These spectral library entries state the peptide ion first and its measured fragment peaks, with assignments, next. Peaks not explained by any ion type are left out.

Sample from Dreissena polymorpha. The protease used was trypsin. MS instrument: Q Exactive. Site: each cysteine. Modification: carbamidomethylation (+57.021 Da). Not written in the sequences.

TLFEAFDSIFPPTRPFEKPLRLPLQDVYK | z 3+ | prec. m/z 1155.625
  (249.12) 154 = internal FE-CO
  (277.12) 452 = internal FE
  (310.18) 364 = y(2)
  (348.15) 365 = internal FEA
  (362.21) 329 = b(3)
  (409.25) 125 = y(3)
  (473.24) 85 = b(4)-H2O
  (491.25) 205 = b(4)
  (544.28) 138 = b(5)-H2O
  (562.29) 183 = b(5)
  (735.45) 150 = y(12)^2
  (824.38) 82 = b(7)
  (862.47) 95 = y(7)
  (893.41) 88 = b(8)-H2O
  (1099.13) 116 = y(18)^2
  (1139.15) 239 = y(19)-NH3^2
  (1147.66) 999 = y(19)^2
  (1221.20) 552 = y(20)^2
  (1277.74) 200 = y(21)^2
  (1312.74) 134 = y(22)-NH3^2
  (1321.25) 839 = y(22)^2
  (1341.78) 199 = y(11)
  (1378.76) 490 = y(23)^2
  (1452.29) 581 = y(24)^2
  (1469.89) 131 = y(12)
  (1487.81) 495 = y(25)^2
  (1528.82) 335 = b(26)^2
  (1543.33) 94 = y(26)-H2O^2
  (1552.33) 293 = y(26)^2
  (1578.35) 96 = b(27)^2
  (1617.35) 87 = y(27)-NH3^2
  (1625.86) 320 = y(27)^2
  (1843.06) 84 = y(15)
Certainty: very high, 99%

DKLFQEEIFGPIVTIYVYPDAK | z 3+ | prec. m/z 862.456
  (200.14) 116 = y(2)-H2O
  (201.12) 149 = y(2)-NH3
  (218.15) 423 = y(2)
  (227.10) 128 = b(2)-NH3
  (310.21) 249 = internal PIV
  (430.23) 999 = y(4)
  (593.29) 666 = y(5)
  (692.36) 238 = y(6)
  (855.43) 952 = y(7)
  (890.42) 105 = b(7)
  (968.51) 447 = y(8)
  (1003.50) 391 = b(8)
  (1069.56) 460 = y(9)
  (1150.58) 116 = b(9)
  (1168.63) 315 = y(10)
  (1207.60) 423 = b(10)
  (1417.72) 129 = b(12)
Certainty: very high, 99%

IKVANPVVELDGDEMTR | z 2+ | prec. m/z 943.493
  (171.11) 31 = internal VA
  (175.12) 90 = y(1)
  (186.09) 23 = internal AN
  (197.13) 25 = internal PV
  (242.19) 158 = b(2)
  (299.21) 28 = internal KVA
  (341.26) 145 = b(3)
  (407.21) 26 = y(3)
  (412.29) 39 = b(4)
  (509.31) 143 = b(5)-NH3
  (526.34) 88 = b(5)
  (536.25) 137 = y(4)
  (708.30) 277 = y(6)
  (823.33) 35 = y(7)
  (886.94) 66 = y(16)^2
  (934.99) 28 = parent-NH3^2
  (936.40) 121 = y(8)
  (1047.45) 31 = y(9)-H2O
  (1065.44) 190 = y(9)
  (1164.53) 227 = y(10)
  (1263.59) 86 = y(11)
  (1360.64) 999 = y(12)
  (1474.68) 244 = y(13)
  (1545.72) 276 = y(14)
  (1644.78) 175 = y(15)
Certainty: high, 90%

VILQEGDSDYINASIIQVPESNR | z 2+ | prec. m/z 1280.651
  (185.17) 51 = a(2)
  (213.16) 94 = b(2)
  (228.13) 21 = internal IN
  (242.15) 84 = internal LQ
  (258.11) 15 = internal QE
  (326.25) 37 = b(3)
  (371.19) 31 = internal LQE
  (376.19) 83 = y(3)
  (430.16) 15 = internal QEGD
  (454.30) 19 = b(4)
  (583.34) 33 = b(5)
  (584.27) 13 = y(5)-H2O
  (585.26) 71 = y(5)-NH3
  (602.29) 999 = y(5)
  (701.36) 223 = y(6)
  (755.40) 14 = b(7)
  (812.39) 54 = y(7)-NH3
  (829.42) 229 = y(7)
  (942.50) 253 = y(8)
  (957.44) 59 = b(9)
  (1055.59) 75 = y(9)
  (1102.51) 33 = b(10)-H2O
  (1120.52) 51 = b(10)
  (1142.62) 169 = y(10)
  (1213.65) 110 = y(11)
  (1233.59) 18 = b(11)
  (1271.63) 14 = parent-H2O^2
  (1310.68) 15 = y(12)-NH3
  (1327.70) 272 = y(12)
  (1329.66) 14 = b(12)-H2O
  (1418.67) 32 = b(13)
  (1440.80) 96 = y(13)
  (1603.84) 85 = y(14)
  (1718.86) 34 = y(15)
  (1805.92) 69 = y(16)
  (1960.93) 19 = y(18)-NH3
  (1977.94) 110 = y(18)
Certainty: very high, 99%

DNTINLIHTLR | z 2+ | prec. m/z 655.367
  (110.07) 174 = imm. H
  (175.12) 220 = y(1)
  (187.14) 115 = internal TI-CO
  (197.13) 22 = internal TI-H2O
  (200.14) 47 = internal IN-CO
  (202.08) 47 = a(2)
  (212.07) 75 = b(2)-H2O
  (213.05) 41 = b(2)-NH3
  (215.14) 40 = internal TI
  (216.10) 42 = internal NT
  (228.13) 81 = internal IN
  (230.08) 449 = b(2)
  (239.11) 22 = internal HT
  (288.20) 63 = y(2)
  (303.13) 89 = a(3)
  (311.17) 39 = internal NTI-H2O
  (313.11) 405 = b(3)-H2O
  (329.18) 43 = internal NTI
  (331.12) 391 = b(3)
  (341.22) 22 = internal INL
  (389.25) 173 = y(3)
  (426.20) 77 = b(4)-H2O
  (433.76) 59 = y(7)^2
  (444.21) 22 = b(4)
  (490.30) 45 = y(8)^2
  (509.29) 65 = y(4)-NH3
  (526.31) 484 = y(4)
  (540.83) 22 = y(9)^2
  (541.23) 23 = b(5)-NH3
  (639.39) 419 = y(5)
  (646.85) 24 = parent-NH3^2
  (671.33) 55 = b(6)
  (752.48) 260 = y(6)
  (849.50) 92 = y(7)-NH3
  (866.52) 999 = y(7)
  (979.61) 284 = y(8)
  (1080.65) 99 = y(9)
Certainty: very high, 99%